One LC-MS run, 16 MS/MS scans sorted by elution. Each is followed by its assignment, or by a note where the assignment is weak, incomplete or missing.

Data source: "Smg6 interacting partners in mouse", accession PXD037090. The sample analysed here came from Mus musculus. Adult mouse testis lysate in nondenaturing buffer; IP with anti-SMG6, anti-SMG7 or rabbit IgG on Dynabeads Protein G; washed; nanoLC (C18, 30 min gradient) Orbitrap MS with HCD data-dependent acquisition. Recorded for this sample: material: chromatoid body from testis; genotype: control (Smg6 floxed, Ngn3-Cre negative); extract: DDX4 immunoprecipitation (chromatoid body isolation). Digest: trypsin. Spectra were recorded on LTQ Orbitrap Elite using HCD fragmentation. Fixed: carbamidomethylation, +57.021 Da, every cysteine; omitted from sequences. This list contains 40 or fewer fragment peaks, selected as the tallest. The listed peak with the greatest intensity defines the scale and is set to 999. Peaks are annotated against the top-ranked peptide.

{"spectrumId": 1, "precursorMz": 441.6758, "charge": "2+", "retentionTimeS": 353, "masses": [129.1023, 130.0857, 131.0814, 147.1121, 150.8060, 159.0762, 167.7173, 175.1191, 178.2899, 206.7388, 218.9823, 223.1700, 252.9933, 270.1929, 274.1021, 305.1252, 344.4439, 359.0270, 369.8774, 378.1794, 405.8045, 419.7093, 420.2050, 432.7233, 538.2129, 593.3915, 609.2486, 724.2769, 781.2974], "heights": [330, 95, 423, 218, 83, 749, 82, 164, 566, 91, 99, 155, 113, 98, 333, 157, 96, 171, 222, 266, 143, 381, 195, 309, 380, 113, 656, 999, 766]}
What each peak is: y1+ +K 147.1121 | y3+ +CA 378.1794 | y4+ +C 538.2129 | y5+ +A 609.2486 | y5++ 305.1252 | y6+ +D 724.2769 | y7+ +G 781.2974 | b2+ +TG 159.0762 | b3+ +D 274.1021 | y1-H2O+ 129.1023 | y1-NH3+ 130.0857 | a2+ 131.0814
Match: TGDACCAK
Posterior probability: 0.99
Precursor mass error: -0.1 ppm | Order taken from the database: C6-A7

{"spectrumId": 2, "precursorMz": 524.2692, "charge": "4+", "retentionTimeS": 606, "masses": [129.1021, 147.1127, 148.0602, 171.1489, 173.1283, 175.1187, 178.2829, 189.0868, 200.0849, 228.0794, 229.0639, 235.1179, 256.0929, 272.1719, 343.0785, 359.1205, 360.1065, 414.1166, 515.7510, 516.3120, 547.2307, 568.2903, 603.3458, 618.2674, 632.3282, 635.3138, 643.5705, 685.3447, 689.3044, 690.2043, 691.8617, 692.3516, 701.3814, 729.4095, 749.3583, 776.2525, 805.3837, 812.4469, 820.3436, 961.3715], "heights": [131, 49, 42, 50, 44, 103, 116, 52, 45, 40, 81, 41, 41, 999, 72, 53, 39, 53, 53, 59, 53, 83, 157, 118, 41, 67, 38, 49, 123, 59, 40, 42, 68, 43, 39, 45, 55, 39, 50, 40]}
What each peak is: y1+ +R 175.1187 | y10++ 568.2903 | b8+ 749.3583 | b13-H2O++ 635.3138
Match: GGIHTPEGPIAQEKNTSTTR
Posterior probability: 0.60

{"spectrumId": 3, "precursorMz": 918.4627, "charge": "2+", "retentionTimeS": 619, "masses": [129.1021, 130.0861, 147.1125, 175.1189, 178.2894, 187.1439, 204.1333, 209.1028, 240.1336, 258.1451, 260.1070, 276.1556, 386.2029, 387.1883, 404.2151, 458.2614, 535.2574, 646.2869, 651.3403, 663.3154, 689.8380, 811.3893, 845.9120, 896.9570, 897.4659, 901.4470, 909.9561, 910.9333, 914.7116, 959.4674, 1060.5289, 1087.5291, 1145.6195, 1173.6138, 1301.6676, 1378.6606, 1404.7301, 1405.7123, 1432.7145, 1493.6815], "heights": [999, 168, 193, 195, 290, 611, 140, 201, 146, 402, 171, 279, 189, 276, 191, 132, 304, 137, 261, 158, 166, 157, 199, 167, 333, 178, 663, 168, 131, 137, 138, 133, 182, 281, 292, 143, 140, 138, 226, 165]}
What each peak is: y1+ +K 147.1125 | y2+ +E 276.1556 | y3+ +Q 404.2151 | y4+ +M 535.2574 | y5+ +Q 663.3154 | y11+ 1378.6606 | y11++ 689.8380 | y12+ +D 1493.6815 | y13++ +K 811.3893 | b4+ 458.2614 | b8+ 959.4674 | b9+ +T 1060.5289 | b10+ +I 1173.6138 | b11+ +Q 1301.6676 | b11++ 651.3403 | b12+ +M 1432.7145 | y1-H2O+ 129.1021 | y1-NH3+ 130.0861 | y2-H2O+ 258.1451 | y3-H2O+ 386.2029 | y3-NH3+ 387.1883 | y5-NH3+ 646.2869 | a2+ 187.1439 | a10+ 1145.6195 | p-NH3++ 909.9561 | internal-QM 260.1070
Match: TLKDSERETIQMQEK
Posterior probability: 0.99
Precursor mass error: +0.7 ppm | Order taken from the database: T1-L2, S5-E8

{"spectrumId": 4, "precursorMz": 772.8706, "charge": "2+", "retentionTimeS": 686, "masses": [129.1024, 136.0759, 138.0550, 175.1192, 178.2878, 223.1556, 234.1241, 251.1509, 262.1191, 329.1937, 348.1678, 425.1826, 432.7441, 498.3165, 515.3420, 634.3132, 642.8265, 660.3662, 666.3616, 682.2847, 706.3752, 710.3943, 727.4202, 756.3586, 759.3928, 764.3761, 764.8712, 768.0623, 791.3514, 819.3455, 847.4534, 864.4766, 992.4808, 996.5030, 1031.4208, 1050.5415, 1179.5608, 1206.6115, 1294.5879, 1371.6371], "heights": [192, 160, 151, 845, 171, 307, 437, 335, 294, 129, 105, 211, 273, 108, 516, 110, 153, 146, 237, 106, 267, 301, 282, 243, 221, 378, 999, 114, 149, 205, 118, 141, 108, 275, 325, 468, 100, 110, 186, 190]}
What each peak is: y5+ 660.3662 | y9+ 1179.5608 | y10+ +D 1294.5879 | b2+ +HL 251.1509 | y1-H2O+ 129.1024 | b3-H2O+ 348.1678 | a2+ 223.1556
Match: HLDFQEDEREVK
Posterior probability: 0.90
Precursor mass error: -0.0 ppm | Order taken from the database: H1-L2, F4-D7, E8-K12
Probable second peptide in the scan: NFYQEHPDLARR, 2+, precursor 773.38. Ions: y1+ 175.1192 | b2+ 262.1191 | b3+ 425.1826 | y4+ 515.3420 | b5+ 682.2847 | y6+ 727.4202 | b6+ 819.3455 | y7+ 864.4766 | b8+ 1031.4208 | b11+ 1371.6371

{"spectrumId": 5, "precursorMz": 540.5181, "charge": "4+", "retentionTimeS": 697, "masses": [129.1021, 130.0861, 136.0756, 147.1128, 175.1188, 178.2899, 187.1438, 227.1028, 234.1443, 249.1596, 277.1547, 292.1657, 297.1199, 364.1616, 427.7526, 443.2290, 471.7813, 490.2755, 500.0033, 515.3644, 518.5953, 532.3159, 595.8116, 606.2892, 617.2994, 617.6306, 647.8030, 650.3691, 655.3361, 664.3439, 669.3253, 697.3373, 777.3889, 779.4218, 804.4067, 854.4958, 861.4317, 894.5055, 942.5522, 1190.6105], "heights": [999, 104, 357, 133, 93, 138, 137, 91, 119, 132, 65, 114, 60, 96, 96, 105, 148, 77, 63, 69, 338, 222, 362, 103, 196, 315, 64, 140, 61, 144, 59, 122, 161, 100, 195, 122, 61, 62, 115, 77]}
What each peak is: y1+ +K 147.1128 | y2+ +S 234.1443 | y10+ 1190.6105 | y10++ 595.8116 | y11++ +H 664.3439 | y11+++ 443.2290 | y13++ +PE 777.3889 | y13+++ 518.5953 | b2+ +YK 292.1657 | b5+ +QAD 606.2892 | y1-H2O+ 129.1021 | y1-NH3+ 130.0861 | y11-H2O++ 655.3361 | internal-PEH 364.1616 | Imm-Y 136.0756
Match: YKQADPEHPDNDRFVLSK
Posterior probability: 0.90
Precursor mass error: -0.5 ppm | Order taken from the database: Y1-K2, Q3-D5, P6-E7, P9-L16

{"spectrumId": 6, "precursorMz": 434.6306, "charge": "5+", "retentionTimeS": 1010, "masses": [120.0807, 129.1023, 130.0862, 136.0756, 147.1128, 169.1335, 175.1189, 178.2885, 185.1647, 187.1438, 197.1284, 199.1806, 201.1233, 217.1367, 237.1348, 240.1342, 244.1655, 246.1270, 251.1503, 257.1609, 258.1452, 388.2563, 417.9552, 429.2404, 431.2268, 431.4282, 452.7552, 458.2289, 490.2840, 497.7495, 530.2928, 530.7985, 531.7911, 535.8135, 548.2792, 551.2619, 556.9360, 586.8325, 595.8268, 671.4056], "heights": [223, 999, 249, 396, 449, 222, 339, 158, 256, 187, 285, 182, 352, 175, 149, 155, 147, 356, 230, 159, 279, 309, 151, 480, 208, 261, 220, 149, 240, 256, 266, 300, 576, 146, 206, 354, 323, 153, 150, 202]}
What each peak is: y1+ +K 147.1128 | y3+ +IQ 388.2563 | y9++ 530.7985 | b14+++ 556.9360 | y1-H2O+ 129.1023 | y1-NH3+ 130.0862 | y2-H2O+ 257.1609 | y2-NH3+ 258.1452 | a2+ 246.1270 | p-NH3^5 431.2268 | p-NH3^5 13C 431.4282
Match: CLHEDKNLVHVAHDLIQK
Posterior probability: 0.60

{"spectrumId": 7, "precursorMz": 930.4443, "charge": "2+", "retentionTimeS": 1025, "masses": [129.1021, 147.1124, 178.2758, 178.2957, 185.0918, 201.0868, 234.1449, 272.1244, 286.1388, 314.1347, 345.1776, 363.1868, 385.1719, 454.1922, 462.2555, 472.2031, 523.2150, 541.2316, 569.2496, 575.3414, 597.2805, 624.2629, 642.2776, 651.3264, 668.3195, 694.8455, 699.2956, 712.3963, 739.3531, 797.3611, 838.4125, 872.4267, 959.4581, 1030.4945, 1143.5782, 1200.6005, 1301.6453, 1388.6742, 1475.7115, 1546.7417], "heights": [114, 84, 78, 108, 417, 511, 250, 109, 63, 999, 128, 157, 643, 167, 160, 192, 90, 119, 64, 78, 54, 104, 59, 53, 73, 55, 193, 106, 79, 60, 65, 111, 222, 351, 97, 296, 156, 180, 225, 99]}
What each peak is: y1+ +K 147.1124 | y2+ +S 234.1449 | y3+ +E 363.1868 | y4+ +V 462.2555 | y5+ +L 575.3414 | y6+ +H 712.3963 | y7+ +C 872.4267 | y8+ +S 959.4581 | y9+ +A 1030.4945 | y10+ +L 1143.5782 | y11+ +G 1200.6005 | y12+ +T 1301.6453 | y12++ 651.3264 | y13+ +S 1388.6742 | y13++ 694.8455 | y14+ +S 1475.7115 | y15+ +A 1546.7417 | b2+ +(+42.01)-AA 185.0918 | b3+ +E 314.1347 | b4+ +A 385.1719 | b5+ +S 472.2031 | y1-H2O+ 129.1021 | y3-H2O+ 345.1776 | b5-H2O+ 454.1922 | b7-H2O+ 642.2776 | b8-H2O+ 699.2956 | a3+ 286.1388 | internal-AE 201.0868 | internal-AEA 272.1244
Match: (+42.01)-AAEASSTGLASCHLVESK
Posterior probability: 0.99
Precursor mass error: +0.5 ppm | Order taken from the database: A1-A2

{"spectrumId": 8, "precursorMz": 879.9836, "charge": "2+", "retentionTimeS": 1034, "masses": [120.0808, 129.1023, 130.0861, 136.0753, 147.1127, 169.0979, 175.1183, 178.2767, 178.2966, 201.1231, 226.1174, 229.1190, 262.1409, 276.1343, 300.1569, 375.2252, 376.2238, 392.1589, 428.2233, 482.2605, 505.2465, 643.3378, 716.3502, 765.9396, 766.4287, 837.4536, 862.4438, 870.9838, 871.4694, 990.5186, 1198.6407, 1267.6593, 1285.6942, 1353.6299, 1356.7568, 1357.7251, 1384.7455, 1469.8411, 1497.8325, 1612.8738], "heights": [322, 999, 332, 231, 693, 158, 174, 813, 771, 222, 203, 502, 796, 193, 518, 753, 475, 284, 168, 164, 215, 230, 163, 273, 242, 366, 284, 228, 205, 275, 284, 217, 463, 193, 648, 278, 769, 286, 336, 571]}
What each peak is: y1+ +K 147.1127 | y2+ +D 262.1409 | y3+ +L 375.2252 | y10+ 990.5186 | y15++ 765.9396 | b2+ +VE 229.1190 | b3+ +A 300.1569 | b12+ 1198.6407 | b13+ +S 1285.6942 | b13++ 643.3378 | b14+ +V 1384.7455 | b15+ +L 1497.8325 | b16+ +D 1612.8738 | y1-H2O+ 129.1023 | y1-NH3+ 130.0861 | b5-H2O+ 482.2605 | b13-H2O+ 1267.6593 | a2+ 201.1231 | a14+ 1356.7568 | a15+ 1469.8411 | p-H2O++ 870.9838 | p-NH3++ 871.4694 | internal-RPSS 428.2233
Match: VEAISLRPSSSASVLDK
Posterior probability: 0.99
Precursor mass error: +0.2 ppm | Order taken from the database: V1-E2, I4-R7, P8-A12

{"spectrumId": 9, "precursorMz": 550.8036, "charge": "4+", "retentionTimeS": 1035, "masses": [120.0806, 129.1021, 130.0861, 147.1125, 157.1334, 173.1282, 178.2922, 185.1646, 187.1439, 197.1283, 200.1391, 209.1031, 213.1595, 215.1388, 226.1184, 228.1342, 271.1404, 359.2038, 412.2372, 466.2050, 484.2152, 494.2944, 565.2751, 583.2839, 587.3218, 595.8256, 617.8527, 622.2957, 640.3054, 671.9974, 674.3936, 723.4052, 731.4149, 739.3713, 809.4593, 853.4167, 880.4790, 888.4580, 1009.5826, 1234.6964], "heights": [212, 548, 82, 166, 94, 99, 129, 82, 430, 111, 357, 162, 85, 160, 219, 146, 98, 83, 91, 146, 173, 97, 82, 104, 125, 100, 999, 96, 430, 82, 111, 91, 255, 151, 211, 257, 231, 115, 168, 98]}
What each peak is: y1+ +K 147.1125 | y9+ 1009.5826 | y11+ +PQ 1234.6964 | y11++ 617.8527 | y11+++ 412.2372 | y12++ +L 674.3936 | y13++ +N 731.4149 | y15++ +GV 809.4593 | b2+ +AH 209.1031 | b5+ +SST 484.2152 | b6+ +V 583.2839 | b7+ +G 640.3054 | b8+ +V 739.3713 | b9+ +N 853.4167 | y1-H2O+ 129.1021 | y1-NH3+ 130.0861 | b5-H2O+ 466.2050 | b6-H2O+ 565.2751 | b7-H2O+ 622.2957 | internal-KA 200.1391 | internal-PQ 226.1184 | internal-NL 228.1342 | internal-GVN 271.1404 | Imm-F 120.0806
Match: AHSSTVGVNLPQKASGFLMKK
Posterior probability: 0.90
Precursor mass error: +0.9 ppm | Order taken from the database: A1-H2, S3-T5, P11-Q12, K13-K20

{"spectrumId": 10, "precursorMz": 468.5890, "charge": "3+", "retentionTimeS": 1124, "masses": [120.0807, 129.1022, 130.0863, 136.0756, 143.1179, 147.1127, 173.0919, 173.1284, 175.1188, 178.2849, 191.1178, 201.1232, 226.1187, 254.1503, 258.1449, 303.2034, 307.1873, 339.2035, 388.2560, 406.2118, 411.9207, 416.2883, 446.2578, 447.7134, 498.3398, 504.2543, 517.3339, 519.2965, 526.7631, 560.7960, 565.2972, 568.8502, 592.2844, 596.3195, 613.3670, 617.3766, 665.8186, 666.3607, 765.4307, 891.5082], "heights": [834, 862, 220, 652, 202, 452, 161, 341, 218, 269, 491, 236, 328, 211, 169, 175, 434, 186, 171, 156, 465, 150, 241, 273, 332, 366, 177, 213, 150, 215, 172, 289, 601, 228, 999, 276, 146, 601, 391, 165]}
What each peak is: y1+ +K 147.1127 | y3+ +LQ 388.2560 | y5+ +PQ 613.3670 | y5++ 307.1873 | b2+ +TV 201.1232 | y1-H2O+ 129.1022 | y1-NH3+ 130.0863 | y2-NH3+ 258.1449 | b3-H2O+ 254.1503 | a2+ 173.1284 | internal-IPQ 339.2035 | Imm-Y 136.0756
Match: TVANYEIPQLQK
Posterior probability: 0.90
Precursor mass error: -0.3 ppm | Order taken from the database: T1-V2, A3-I7, P8-Q9, L10-Q11

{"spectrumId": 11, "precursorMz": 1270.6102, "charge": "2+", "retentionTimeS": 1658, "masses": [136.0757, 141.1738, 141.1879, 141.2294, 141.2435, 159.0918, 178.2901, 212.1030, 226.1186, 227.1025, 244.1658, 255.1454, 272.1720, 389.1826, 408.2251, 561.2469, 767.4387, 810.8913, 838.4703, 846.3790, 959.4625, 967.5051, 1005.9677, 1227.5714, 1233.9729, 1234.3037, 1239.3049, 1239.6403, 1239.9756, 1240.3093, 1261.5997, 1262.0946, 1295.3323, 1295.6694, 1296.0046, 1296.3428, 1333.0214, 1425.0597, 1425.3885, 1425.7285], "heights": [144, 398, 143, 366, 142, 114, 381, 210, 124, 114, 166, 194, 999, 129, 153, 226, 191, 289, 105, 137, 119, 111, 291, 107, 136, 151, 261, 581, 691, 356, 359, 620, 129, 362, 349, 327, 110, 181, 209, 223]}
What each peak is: y2+ +PR 272.1720 | y4+ +CE 561.2469 | y7+ +GVE 846.3790 | y8+ +L 959.4625 | y13++ 810.8913 | y16++ +NFE 1005.9677 | y2-NH3+ 255.1454 | y10-NH3+ 1227.5714 | p-H2O++ 1261.5997 | p-NH3++ 1262.0946 | Imm-Y 136.0757
Match: LISSENFENYVRELGVECEPR
Posterior probability: 0.90
Precursor mass error: +1.8 ppm | Order taken from the database: L1-E5, N6-E8, N9-E13, G15-E17, C18-E19, P20-R21

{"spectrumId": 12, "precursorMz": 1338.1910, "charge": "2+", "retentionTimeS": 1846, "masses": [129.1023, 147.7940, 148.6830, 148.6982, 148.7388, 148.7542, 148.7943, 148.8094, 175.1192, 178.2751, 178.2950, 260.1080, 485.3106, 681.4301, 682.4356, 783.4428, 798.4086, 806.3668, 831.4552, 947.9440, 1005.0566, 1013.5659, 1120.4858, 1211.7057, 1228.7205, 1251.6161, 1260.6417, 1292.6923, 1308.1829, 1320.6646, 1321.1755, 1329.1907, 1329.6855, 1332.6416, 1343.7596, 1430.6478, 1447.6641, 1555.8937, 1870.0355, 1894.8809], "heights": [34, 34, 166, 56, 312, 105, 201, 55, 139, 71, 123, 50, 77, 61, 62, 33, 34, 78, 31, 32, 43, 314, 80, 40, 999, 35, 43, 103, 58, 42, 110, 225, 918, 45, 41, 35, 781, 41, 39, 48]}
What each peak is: y1+ +R 175.1192 | y7+ 831.4552 | y11+ 1228.7205 | y12+ +D 1343.7596 | y14+ +LV 1555.8937 | y17+ +GQE 1870.0355 | y18++ +R 1013.5659 | b2+ +CV 260.1080 | b6+ 806.3668 | b9+ +GQE 1120.4858 | b11+ +LV 1332.6416 | b12+ +D 1447.6641 | y11-NH3+ 1211.7057 | y18-NH3++ 1005.0566 | b12-NH3+ 1430.6478 | p-H2O++ 1329.1907 | p-NH3++ 1329.6855
Match: CVFQDRGQELVDGLKVCLQAALR
Posterior probability: 0.90
Precursor mass error: -0.3 ppm | Order taken from the database: C1-V2, F3-D5, G7-E9, L10-V11, G13-V16, C17-L22

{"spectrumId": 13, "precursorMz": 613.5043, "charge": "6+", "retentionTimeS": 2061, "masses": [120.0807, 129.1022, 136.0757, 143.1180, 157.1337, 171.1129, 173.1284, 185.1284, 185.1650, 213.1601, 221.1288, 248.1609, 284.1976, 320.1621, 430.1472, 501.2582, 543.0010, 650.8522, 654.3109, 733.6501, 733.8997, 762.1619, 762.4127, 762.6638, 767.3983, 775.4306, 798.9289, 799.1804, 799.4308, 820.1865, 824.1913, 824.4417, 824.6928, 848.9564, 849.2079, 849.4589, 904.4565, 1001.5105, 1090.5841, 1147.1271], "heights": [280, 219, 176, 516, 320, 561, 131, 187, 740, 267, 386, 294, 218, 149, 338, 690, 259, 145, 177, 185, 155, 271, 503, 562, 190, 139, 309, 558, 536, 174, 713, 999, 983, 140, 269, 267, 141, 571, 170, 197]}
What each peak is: y2+ +TK 248.1609 | y5+ +YNE 654.3109 | y6+ +L 767.3983 | y7+ +H 904.4565 | y8+ +P 1001.5105 | y8++ 501.2582 | y11++ +SVL 650.8522 | b2+ +VA 171.1129 | b3+ +L 284.1976 | y1-H2O+ 129.1022 | a2+ 143.1180 | Imm-F 120.0807 | Imm-Y 136.0757
Match: VALVTFNSAAHNKPSLIRDLLDSVLPHLYNETK
Posterior probability: 0.90
Precursor mass error: +1.0 ppm | Order taken from the database: V1-A2, V4-D22, S23-L25, Y29-E31, T32-K33

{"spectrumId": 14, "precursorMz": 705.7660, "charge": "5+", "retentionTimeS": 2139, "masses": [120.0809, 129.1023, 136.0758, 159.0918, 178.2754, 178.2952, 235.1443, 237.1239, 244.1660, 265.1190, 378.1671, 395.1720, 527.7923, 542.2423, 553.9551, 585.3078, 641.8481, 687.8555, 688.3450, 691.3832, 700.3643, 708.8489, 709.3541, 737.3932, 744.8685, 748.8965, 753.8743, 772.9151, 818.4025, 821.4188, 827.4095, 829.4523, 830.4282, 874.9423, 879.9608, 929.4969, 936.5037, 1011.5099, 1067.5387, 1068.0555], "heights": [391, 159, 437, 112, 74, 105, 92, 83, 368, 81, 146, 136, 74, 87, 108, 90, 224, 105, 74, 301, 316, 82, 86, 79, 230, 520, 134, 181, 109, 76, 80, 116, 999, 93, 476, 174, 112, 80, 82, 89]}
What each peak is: y2+ +PK 244.1660 | y8++ 527.7923 | y9++ +D 585.3078 | y10++ +L 641.8481 | y11++ +V 691.3832 | y12++ +D 748.8965 | y13++ +Y 830.4282 | y13+++ 553.9551 | y14++ +V 879.9608 | y15++ +L 936.5037 | b13++ 753.8743 | b14++ +F 827.4095 | y1-H2O+ 129.1023 | y13-H2O++ 821.4188 | b3-NH3+ 395.1720 | b4-NH3+ 542.2423 | b9-NH3+ 1011.5099 | b13-H2O++ 744.8685 | b14-H2O++ 818.4025 | b15-H2O++ 874.9423 | internal-TY-CO 237.1239 | internal-TY 265.1190 | internal-YVD 378.1671 | Imm-F 120.0809 | Imm-Y 136.0758 | Imm-W 159.0918
Match: QPWFAGNKVTYVDFLVYDVLDQHRIFEPK
Posterior probability: 0.90
Precursor mass error: +0.2 ppm | Order taken from the database: Q1-D13, Q22-E27, P28-K29

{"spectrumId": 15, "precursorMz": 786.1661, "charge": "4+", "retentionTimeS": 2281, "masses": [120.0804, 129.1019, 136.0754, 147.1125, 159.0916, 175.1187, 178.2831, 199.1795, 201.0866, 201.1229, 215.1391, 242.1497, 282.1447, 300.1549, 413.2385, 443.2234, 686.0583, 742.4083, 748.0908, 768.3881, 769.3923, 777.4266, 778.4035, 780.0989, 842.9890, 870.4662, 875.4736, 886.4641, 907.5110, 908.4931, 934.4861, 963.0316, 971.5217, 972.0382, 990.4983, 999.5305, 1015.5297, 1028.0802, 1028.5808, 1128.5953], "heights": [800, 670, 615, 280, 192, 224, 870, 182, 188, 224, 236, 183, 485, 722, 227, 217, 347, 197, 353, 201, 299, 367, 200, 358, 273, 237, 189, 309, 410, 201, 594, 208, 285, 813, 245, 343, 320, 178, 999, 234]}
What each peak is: y1+ +K 147.1125 | y10+ 1128.5953 | y15++ 777.4266 | y17++ +GE 870.4662 | y19++ +GA 934.4861 | b8+ 886.4641 | b9+ +L 999.5305 | y1-H2O+ 129.1019 | b7-H2O+ 769.3923 | internal-ALG 242.1497 | Imm-F 120.0804
Match: NKLSDQTVLFQGAGEAALGIAHLVVMAMEK
Posterior probability: 0.60

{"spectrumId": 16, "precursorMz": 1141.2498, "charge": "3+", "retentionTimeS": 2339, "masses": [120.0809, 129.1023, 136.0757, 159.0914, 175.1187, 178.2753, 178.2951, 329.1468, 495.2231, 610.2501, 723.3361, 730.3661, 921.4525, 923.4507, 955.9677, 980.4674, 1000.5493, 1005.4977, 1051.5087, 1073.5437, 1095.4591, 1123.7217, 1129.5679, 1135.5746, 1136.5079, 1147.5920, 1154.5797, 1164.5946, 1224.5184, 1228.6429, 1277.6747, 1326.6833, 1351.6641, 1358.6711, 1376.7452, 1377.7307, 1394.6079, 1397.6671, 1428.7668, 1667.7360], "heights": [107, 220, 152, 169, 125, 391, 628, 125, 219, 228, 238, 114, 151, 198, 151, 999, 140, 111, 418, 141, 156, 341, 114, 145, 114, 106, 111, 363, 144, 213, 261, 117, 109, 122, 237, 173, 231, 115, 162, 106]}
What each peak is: y4+ 495.2231 | y5+ +D 610.2501 | y6+ +L 723.3361 | y8+ +SL 923.4507 | y9+ +G 980.4674 | y10+ +A 1051.5087 | y11+ +I 1164.5946 | y12+ +I 1277.6747 | y13+ +V 1376.7452 | b9+ 1000.5493 | y1-H2O+ 129.1023 | b18-H2O++ 921.4525 | p-NH3+++ 1135.5746
Match: MLVELSKAQDIEAGDGTTSVVIIAGSLLDSCTK
Posterior probability: 0.90
Precursor mass error: -2.7 ppm | Order taken from the database: M1-Q9, D10-V20, S26-L27, S30-K33